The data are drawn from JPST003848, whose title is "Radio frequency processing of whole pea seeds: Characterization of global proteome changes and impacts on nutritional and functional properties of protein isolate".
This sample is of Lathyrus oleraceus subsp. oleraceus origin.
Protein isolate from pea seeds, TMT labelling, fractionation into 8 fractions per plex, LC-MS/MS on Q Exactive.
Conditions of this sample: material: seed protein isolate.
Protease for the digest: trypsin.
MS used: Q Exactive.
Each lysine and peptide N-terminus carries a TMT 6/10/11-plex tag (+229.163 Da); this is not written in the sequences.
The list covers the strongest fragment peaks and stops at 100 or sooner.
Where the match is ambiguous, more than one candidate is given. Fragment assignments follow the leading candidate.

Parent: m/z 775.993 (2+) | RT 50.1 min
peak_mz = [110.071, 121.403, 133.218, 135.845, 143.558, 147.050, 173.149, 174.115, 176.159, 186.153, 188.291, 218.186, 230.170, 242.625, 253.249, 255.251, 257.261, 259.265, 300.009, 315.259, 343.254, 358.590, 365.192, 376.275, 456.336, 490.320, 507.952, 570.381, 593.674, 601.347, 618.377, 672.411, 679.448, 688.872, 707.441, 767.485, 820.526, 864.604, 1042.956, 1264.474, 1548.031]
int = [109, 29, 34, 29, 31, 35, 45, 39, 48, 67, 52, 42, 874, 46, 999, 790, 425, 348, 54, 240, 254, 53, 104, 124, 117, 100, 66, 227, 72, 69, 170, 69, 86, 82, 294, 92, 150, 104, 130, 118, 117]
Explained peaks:
  376.275 y1 +K
  490.320 y2 +N
  618.377 y3 +Q
  343.254 b1 +I
  456.336 b2 +L
  570.381 b3 +N
  707.441 b4 +H
  820.526 b5 +L
  601.347 y3-NH3
  315.259 a1
  679.448 a4
  767.485 p-NH3 2+
  365.192 internal-LNH
  110.071 immonium H
  230.170 tag ion
Top candidate: ILNHLIQNK - high, 99%
Theoretical neutral mass: 1549.9710 Da
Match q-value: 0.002
Observed mass: 1549.971 Da
Residues whose order the peaks leave open: none